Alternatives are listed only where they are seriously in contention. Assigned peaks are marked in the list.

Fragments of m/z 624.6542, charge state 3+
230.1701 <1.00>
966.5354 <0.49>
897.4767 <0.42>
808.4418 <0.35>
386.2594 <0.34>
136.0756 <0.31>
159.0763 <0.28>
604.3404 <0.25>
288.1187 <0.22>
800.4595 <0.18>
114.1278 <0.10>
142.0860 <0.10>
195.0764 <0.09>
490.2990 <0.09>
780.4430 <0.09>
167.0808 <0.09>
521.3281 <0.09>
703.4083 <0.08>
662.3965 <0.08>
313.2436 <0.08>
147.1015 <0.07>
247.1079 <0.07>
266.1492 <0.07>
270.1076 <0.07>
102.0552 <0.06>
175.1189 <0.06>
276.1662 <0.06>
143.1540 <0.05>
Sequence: not identified

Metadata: Source organism: Mus musculus. Sample details: method: TMT labelled, phosphopeptide enrichment, LC-MS/MS. Protein cleavage by trypsin. Method used for fragmentation: HCD.